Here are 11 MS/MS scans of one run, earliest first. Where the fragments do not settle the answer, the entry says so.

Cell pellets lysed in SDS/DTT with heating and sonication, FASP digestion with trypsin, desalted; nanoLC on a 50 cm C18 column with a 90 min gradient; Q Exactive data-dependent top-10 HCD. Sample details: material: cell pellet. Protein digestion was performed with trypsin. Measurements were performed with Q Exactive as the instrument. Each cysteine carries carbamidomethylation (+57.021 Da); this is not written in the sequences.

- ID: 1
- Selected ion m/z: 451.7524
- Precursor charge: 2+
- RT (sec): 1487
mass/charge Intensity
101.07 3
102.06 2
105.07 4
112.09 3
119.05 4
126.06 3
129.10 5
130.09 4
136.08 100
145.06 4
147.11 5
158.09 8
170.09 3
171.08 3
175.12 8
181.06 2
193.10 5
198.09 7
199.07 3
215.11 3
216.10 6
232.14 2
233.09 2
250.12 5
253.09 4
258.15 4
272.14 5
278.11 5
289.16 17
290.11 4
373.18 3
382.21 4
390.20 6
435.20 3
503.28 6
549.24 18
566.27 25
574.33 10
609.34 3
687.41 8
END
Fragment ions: 147.11 (y1 +K), 390.20 (y3 +NE), 503.28 (y4 +L), 574.33 (y5 +A), 687.41 (y6 +I), 216.10 (b2 +QS), 129.10 (y1-H2O), 130.09 (y1-NH3), 258.15 (y2-H2O), 373.18 (y3-NH3), 198.09 (b2-H2O), 199.07 (b2-NH3), 382.21 (b4-H2O), 609.34 (b6-H2O), 101.07 (a1), 102.06 (immonium E)
Peptide call: QSIALNEK
Probability: 0.99
Calculated mass: 901.4869 Da | Mass error: +3.7 ppm | Residues whose order the peaks leave open: Q1-S2, N6-E7

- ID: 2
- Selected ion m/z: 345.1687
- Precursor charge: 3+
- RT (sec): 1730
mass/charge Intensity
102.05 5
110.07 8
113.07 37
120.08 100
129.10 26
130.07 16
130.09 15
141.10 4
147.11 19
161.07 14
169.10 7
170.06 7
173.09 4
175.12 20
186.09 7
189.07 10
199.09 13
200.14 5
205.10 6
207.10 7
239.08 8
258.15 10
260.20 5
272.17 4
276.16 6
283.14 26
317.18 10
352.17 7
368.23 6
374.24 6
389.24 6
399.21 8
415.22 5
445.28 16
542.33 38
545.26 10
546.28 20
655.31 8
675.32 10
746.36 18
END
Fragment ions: 175.12 (y1 +R), 399.21 (y3 +SH), 546.28 (y4 +F), 675.32 (y5 +E), 746.36 (y6 +A), 129.10 (a2), 102.05 (immonium E), 110.07 (immonium H), 120.08 (immonium F)
Peptide call: VGMAEFSHR
Probability: 0.99
Calculated mass: 1032.4811 Da | Mass error: +3.1 ppm | Residues whose order the peaks leave open: V1-M3, S7-H8

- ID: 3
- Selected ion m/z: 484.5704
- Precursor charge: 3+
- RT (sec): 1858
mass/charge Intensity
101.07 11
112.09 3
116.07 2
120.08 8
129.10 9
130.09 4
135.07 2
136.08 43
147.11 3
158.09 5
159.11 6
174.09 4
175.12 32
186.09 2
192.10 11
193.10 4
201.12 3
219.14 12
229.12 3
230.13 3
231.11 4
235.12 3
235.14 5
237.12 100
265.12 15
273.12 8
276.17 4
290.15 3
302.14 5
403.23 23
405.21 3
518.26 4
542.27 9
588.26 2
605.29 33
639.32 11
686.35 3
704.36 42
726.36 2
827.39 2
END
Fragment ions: 175.12 (y1 +R), 276.17 (y2 +T), 405.21 (y3 +E), 542.27 (y4 +H), 639.32 (y5 +P), 827.39 (y7 +TS), 726.36 (b6), 158.09 (y1-NH3), 101.07 (a1), 112.09 (immonium R-NH3), 120.08 (immonium F), 136.08 (immonium Y)
Peptide call: QFSVYTSPHETR
Probability: 0.99
Calculated mass: 1450.6841 Da | Mass error: +3.6 ppm | Residues whose order the peaks leave open: Q1-Y5
Probably co-isolated: TYVSDIDR (2+), giving 265.12 (b2), 290.15 (y2), 403.23 (y3), 518.26 (y4), 605.29 (y5), 704.36 (y6)

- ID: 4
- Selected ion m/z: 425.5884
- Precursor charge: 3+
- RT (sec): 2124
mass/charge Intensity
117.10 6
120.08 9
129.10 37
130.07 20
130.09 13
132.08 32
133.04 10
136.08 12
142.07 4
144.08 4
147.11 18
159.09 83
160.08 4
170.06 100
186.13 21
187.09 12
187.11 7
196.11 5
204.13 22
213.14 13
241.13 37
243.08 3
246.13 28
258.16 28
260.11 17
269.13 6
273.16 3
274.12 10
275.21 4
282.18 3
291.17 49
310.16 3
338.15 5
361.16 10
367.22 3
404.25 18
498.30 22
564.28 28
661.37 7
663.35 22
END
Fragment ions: 147.11 (y1 +K), 275.21 (y2 +K), 404.25 (y3 +E), 498.30 (b4), 661.37 (b5 +Y), 129.10 (y1-H2O), 130.09 (y1-NH3), 136.08 (immonium Y)
Peptide call: IRLDYLPEKK
Probability: 0.90
Calculated mass: 1273.7394 Da | Mass error: +3.1 ppm | Residues whose order the peaks leave open: I1-D4, L6-P7

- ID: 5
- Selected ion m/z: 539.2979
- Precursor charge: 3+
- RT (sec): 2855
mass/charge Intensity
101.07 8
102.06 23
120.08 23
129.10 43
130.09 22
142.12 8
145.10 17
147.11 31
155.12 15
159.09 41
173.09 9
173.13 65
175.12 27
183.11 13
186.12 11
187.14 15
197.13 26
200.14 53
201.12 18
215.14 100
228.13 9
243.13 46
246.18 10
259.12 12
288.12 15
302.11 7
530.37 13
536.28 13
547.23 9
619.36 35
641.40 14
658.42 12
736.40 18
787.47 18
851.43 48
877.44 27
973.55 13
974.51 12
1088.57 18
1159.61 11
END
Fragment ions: 147.11 (y1 +K), 246.18 (y2 +V), 173.13 (y3^2 +V), 530.37 (y5 +GK), 658.42 (y6 +Q), 787.47 (y7 +E), 973.55 (y8 +W), 1088.57 (y9 +D), 1159.61 (y10 +A), 243.13 (b2 +LE), 129.10 (y1-H2O), 130.09 (y1-NH3), 641.40 (y6-NH3), 536.28 (y9-NH3^2), 215.14 (a2), 145.10 (int TA-CO), 173.09 (int TA), 186.12 (int GK), 288.12 (int TAD), 302.11 (int DW), 101.07 (immonium Q), 102.06 (immonium E), 159.09 (immonium W)
Peptide call: LELTADWEQGKVVK
Probability: 0.99
Calculated mass: 1614.8617 Da | Mass error: +6.3 ppm | Residues whose order the peaks leave open: L1-E2, L3-T4, G10-K11

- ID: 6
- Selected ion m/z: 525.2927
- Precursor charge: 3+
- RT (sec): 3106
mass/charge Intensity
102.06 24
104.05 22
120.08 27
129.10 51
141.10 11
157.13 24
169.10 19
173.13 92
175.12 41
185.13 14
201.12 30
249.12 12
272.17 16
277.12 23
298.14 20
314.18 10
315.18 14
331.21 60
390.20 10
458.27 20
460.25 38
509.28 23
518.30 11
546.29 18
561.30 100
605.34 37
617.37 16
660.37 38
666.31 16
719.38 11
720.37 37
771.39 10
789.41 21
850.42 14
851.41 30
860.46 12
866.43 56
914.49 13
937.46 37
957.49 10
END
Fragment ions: 175.12 (y1 +R), 331.21 (y3 +GV), 460.25 (y4 +E), 561.30 (y5 +T), 660.37 (y6 +V), 789.41 (y7 +E), 860.46 (y8 +A), 957.49 (y9 +P), 617.37 (b5), 914.49 (b8 +PAE), 314.18 (y3-NH3), 771.39 (y7-H2O), 298.14 (int PAE), 390.20 (int FEL), 518.30 (int KFEL), 102.06 (immonium E), 120.08 (immonium F)
Peptide call: VKFELPAEVTEGVR
Probability: 0.98
Calculated mass: 1572.8512 Da | Mass error: +3.2 ppm | Residues whose order the peaks leave open: V1-L5, G12-V13
Probably co-isolated: SIMNFSVPR (2+), giving 201.12 (b2), 272.17 (y2), 458.27 (y4), 605.34 (y5), 719.38 (y6), 850.42 (y7)

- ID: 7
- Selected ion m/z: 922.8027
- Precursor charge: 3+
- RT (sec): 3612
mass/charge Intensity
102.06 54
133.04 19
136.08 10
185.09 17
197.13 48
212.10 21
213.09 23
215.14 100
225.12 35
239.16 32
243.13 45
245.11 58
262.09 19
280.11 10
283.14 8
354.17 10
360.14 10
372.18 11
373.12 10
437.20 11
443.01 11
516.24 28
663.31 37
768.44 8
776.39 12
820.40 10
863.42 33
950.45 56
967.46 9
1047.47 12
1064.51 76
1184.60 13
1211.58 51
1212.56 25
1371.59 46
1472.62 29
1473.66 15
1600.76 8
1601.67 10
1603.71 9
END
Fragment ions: 768.44 (y8), 1184.60 (y12), 820.40 (b16^2), 950.45 (b18^2 +EM), 102.06 (immonium E), 133.04 (immonium C(cam))
Peptide call: QAASEKAECLLPNAVGEMVHAGVGSIK
Probability: 0.60
Probably co-isolated: ELETCFNSSLFRDPE (2+), giving 243.13 (b2), 245.11 (y2), 360.14 (y3), 372.18 (b3), 516.24 (y4), 663.31 (y5), 776.39 (y6), 1064.51 (y9), 1371.59 (y11)

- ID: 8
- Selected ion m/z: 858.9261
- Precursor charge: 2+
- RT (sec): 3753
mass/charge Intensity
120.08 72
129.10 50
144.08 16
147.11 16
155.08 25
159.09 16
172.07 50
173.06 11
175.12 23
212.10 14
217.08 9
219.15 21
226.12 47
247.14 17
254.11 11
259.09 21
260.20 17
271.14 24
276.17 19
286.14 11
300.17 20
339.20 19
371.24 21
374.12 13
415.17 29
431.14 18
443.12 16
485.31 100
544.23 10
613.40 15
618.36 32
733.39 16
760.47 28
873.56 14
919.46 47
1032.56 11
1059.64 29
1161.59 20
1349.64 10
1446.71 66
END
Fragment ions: 175.12 (y1 +R), 618.36 (y5), 733.39 (y6 +D), 919.46 (y7 +W), 1032.56 (y8 +I), 1161.59 (y9 +E), 1446.71 (y12 +PGM), 172.07 (b2 +NG), 271.14 (b3 +V), 371.24 (y3-H2O), 254.11 (b3-NH3), 144.08 (a2), 415.17 (int PGME), 159.09 (immonium W)
Peptide call: NGVPGMEIWDTQTLR
Probability: 0.99
Calculated mass: 1715.8301 Da | Mass error: +4.4 ppm | Residues whose order the peaks leave open: N1-G2, P4-M6, T11-L14
Probably co-isolated: IGDEELWLFKPQIK (2+), giving 147.11 (y1), 260.20 (y2), 286.14 (b3), 485.31 (y4), 544.23 (b5), 613.40 (y5), 760.47 (y6), 873.56 (y7), 1059.64 (y8)

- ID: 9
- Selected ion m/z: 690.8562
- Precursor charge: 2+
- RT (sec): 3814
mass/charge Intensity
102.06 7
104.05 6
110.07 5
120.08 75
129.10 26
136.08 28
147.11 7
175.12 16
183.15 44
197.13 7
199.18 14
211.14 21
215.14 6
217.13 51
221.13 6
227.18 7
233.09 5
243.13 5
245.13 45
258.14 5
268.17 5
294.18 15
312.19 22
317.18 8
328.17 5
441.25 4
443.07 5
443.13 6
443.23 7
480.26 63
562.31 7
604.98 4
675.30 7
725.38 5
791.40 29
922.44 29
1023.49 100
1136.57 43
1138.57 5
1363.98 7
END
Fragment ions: 175.12 (y1 +R), 480.26 (y4 +TFG), 791.40 (y7 +VPD), 922.44 (y8 +M), 1023.49 (y9 +T), 1136.57 (y10 +I), 245.13 (b2 +FP), 675.30 (y6-NH3), 441.25 (b4-H2O), 217.13 (a2), 183.15 (int PI-CO), 197.13 (int VP), 211.14 (int PI), 215.14 (int IT), 233.09 (int TM), 294.18 (int PIT-H2O), 312.19 (int PIT), 328.17 (int MVP), 443.23 (int PITM), 104.05 (immonium M), 120.08 (immonium F)
Peptide call: FPITMVPDTFGR
Probability: 0.99
Calculated mass: 1379.6908 Da | Mass error: +5.1 ppm | Residues whose order the peaks leave open: F1-P2, V6-D8, T9-G11

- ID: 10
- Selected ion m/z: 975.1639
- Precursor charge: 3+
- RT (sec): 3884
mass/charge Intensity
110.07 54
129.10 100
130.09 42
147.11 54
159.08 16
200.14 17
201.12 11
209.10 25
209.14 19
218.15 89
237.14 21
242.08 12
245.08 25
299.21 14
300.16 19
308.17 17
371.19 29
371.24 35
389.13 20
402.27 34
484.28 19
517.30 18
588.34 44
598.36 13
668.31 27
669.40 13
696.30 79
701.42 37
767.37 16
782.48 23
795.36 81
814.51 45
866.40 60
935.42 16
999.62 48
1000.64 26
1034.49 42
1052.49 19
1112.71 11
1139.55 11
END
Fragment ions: 147.11 (y1 +K), 218.15 (y2 +A), 402.27 (y4 +AI), 517.30 (y5 +D), 588.34 (y6 +A), 701.42 (y7 +L), 814.51 (y8 +I), 999.62 (y10 +GK), 1112.71 (y11 +I), 389.13 (b4), 696.30 (b7 +VAH), 795.36 (b8 +V), 866.40 (b9 +A), 1139.55 (b12 +SVS), 129.10 (y1-H2O), 130.09 (y1-NH3), 200.14 (y2-H2O), 201.12 (y2-NH3), 242.08 (b3-H2O), 935.42 (b10-H2O), 1034.49 (b11-H2O), 767.37 (a8), 159.08 (int AS), 209.10 (int AH), 209.14 (int HV-CO), 237.14 (int HV), 245.08 (int DE), 299.21 (int IGK), 300.16 (int EVA), 308.17 (int VAH), 371.19 (int LADA), 110.07 (immonium H)
Peptide call: GSDEVAHVASVSANNDEEIGKILADAIAK
Probability: 0.99
Calculated mass: 2922.4571 Da | Mass error: +4.4 ppm | Residues whose order the peaks leave open: G1-E4, V5-H7, S10-S12, A13-E18, G20-K21, A26-I27

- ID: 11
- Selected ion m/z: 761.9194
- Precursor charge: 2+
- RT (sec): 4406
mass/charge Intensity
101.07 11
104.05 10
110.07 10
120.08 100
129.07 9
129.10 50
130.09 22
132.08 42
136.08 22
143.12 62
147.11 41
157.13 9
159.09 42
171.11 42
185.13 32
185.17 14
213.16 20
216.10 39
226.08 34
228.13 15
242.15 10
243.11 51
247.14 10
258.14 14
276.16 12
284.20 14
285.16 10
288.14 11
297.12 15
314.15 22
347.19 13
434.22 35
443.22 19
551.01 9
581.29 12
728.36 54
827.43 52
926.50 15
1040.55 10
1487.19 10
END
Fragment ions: 147.11 (y1 +K), 276.16 (y2 +E), 347.19 (y3 +A), 434.22 (y4 +S), 581.29 (y5 +F), 728.36 (y6 +F), 827.43 (y7 +V), 926.50 (y8 +V), 171.11 (b2 +GL), 285.16 (b3 +N), 129.10 (y1-H2O), 130.09 (y1-NH3), 258.14 (y2-H2O), 143.12 (a2), 157.13 (int AL-CO), 185.13 (int AL), 185.17 (int LV-CO), 213.16 (int LV), 228.13 (int LN), 243.11 (int NQ), 247.14 (int VF), 284.20 (int ALV), 314.15 (int NQA), 101.07 (immonium Q), 120.08 (immonium F)
Peptide call: GLNQALVVFFSAEK
Probability: 0.99
Calculated mass: 1521.8191 Da | Mass error: +3.4 ppm | Residues whose order the peaks leave open: G1-L2, Q4-L6